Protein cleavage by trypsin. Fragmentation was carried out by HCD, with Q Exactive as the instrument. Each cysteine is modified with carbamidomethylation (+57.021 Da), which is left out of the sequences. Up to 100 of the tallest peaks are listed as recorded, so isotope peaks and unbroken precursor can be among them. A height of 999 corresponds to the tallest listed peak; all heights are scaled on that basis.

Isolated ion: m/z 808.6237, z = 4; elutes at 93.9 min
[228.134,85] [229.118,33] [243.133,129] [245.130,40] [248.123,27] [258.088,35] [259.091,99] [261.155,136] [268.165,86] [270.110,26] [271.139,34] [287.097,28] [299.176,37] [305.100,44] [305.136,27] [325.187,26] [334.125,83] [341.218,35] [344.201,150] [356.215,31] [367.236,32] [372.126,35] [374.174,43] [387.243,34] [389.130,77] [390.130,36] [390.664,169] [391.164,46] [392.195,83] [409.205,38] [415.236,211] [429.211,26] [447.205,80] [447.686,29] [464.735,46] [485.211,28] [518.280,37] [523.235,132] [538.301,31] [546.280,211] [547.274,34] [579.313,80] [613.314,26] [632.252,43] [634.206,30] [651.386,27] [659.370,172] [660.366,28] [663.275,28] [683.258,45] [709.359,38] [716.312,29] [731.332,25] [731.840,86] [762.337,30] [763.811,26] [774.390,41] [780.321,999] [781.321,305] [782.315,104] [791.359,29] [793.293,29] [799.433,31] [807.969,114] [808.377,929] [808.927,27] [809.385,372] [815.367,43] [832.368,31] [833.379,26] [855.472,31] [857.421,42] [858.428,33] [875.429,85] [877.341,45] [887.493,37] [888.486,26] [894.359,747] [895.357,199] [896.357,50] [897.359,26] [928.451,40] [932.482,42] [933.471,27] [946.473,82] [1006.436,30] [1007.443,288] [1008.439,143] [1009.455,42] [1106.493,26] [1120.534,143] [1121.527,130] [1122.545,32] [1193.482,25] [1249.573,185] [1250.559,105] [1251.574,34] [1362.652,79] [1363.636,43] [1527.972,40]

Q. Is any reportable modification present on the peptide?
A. No, none.

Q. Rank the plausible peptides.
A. IVMAMIDTACSSTVEEMLELLNPCMMNK
Conf.: almost certain, 99%

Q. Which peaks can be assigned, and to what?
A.
- int LN, 228.134
- int ID, 229.118
- int LE, 243.133
- int MI, 245.130
- int PC, 258.088
- int EE, 259.091
- y2, 261.155
- int LNP, 325.187
- int MAM, 334.125
- int LLN, 341.218
- b3, 344.201
- int LEL, 356.215
- int EML, 374.174
- a4, 387.243
- int PCM, 389.130
- int EEM, 390.130
- y6++, 390.664
- y6++ isotope, 391.164
- y3, 392.195
- b4, 415.236
- int MAMI, 447.205
- y7++, 447.686
- a5, 518.280
- y4, 523.235
- b5, 546.280
- b6, 659.370
- y5, 683.258
- b7, 774.390
- y6, 780.321
- y6 isotope, 781.321
- b8-H2O, 857.421
- b8-H2O isotope, 858.428
- b8, 875.429
- y7-NH3, 877.341
- y7, 894.359
- y7 isotope, 895.357
- y7 2nd isotope, 896.357
- y7 3rd isotope, 897.359
- b9-H2O, 928.451
- b9, 946.473
- y8, 1007.443
- y8 isotope, 1008.439
- b10, 1106.493
- y9, 1120.534
- y10, 1249.573
- y11, 1362.652

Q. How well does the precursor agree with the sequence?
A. Using the theoretical m/z of 808.6206, one obtains an error of +3.8 ppm.

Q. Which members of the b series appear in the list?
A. b3, b4, b5, b6, b7, b8, b9 and b10.

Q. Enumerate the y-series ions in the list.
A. y2, y3, y4, y5, y6, y7, y8, y9, y10 and y11.

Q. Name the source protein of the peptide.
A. Uncharacterized protein (PSYICH_LOCUS2975, A0A9P0CKX7), residues 126 to 153.